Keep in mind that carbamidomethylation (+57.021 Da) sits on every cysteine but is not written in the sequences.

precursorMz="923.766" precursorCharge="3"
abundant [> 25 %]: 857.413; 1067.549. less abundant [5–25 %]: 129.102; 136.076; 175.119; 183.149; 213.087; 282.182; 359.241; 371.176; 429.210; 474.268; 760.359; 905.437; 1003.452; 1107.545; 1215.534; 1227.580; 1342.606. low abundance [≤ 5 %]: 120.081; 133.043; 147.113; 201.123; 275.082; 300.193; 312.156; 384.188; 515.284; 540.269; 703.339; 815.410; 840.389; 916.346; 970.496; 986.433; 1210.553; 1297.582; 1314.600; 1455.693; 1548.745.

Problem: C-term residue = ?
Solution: That is arginine (R).

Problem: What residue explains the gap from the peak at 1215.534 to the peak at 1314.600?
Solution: Taking the difference yields 99.066, in agreement with valine (V), residue mass 99.068.

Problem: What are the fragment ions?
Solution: y(1) +R (175.12), y(3) +AI (359.24), y(4) +D (474.27), y(6) +ND (703.34), y(7) +G (760.36), y(8) +P (857.41), y(8)(2+) (429.21), y(9) +I (970.50), y(10) +P (1067.55), y(11) +C (1227.58), y(12) +D (1342.61), y(13) +I (1455.69), b(2) +IS (201.12), b(3) +V (300.19), b(9) (1003.45), b(11) +PD (1215.53), b(12) +V (1314.60), y(8)-17 (840.39), y(11)-17 (1210.55), b(3)-18 (282.18), b(9)-17 (986.43), b(12)-17 (1297.58), internal PD (213.09), internal NC (275.08), internal PDV (312.16), internal CPI (371.18), internal PDVID (540.27), immonium C(cam) (133.04)

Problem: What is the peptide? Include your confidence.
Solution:
* ISVVDTNCNPDVIDCPIPGNDDAIR (prob. 0.99)

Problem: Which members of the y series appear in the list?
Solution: y1, y3, y4, y6, y7, y8, y9, y10, y11, y12 and y13.

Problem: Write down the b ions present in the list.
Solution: b2, b3, b9, b11 and b12.